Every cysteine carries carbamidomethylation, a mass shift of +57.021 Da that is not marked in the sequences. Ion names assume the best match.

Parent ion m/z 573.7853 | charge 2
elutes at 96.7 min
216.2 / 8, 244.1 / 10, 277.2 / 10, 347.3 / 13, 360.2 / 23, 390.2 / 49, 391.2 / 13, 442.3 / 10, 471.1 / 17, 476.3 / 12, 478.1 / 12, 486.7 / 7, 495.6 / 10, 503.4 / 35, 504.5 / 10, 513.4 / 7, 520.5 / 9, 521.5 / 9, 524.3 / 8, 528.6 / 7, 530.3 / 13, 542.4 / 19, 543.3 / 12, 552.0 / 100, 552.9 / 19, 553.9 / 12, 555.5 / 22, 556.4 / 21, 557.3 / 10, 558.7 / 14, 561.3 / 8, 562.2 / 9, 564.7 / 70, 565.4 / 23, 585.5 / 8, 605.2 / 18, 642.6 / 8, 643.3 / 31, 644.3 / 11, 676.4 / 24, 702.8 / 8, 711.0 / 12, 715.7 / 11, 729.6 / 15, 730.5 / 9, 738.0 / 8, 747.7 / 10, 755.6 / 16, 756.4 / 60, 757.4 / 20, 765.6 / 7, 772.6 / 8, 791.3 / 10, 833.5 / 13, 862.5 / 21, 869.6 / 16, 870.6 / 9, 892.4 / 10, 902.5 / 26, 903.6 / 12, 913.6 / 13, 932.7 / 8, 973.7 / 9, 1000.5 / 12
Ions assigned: 216.2: y(2)-H2O, 347.3: y(3), 471.1: b(4), 476.3: y(4), 486.7: y(9)-H2O^2, 524.3: b(5)-H2O, 542.4: b(5), 564.7: precursor-H2O^2, 605.2: y(5), 676.4: y(6), 862.5: y(8), 913.6: b(8), 1000.5: b(9)
Interpretation: [Carbamyl]-LQDAAEELSK (90%)
Chemical formula: C47H79N13O20 | Calculated monoisotopic mass: 1145.5564 Da | Explained intensity: 23% | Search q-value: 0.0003 | From protein: Lichenan-specific phosphotransferase enzyme IIA component (licA, P46319) | Location: 42-51 | Organism: Bacillus subtilis | Neutral mass: 1145.556 Da | Stretches of unproven order: L1-Q2, D3-A4

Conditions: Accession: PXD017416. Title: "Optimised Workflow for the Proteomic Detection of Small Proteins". Origin (species): Bacillus subtilis subsp. subtilis str. 168. The proteins had been digested by trypsin. Fragmentation mode: CID. The fragment scans are low resolution (about ±0.5 m/z).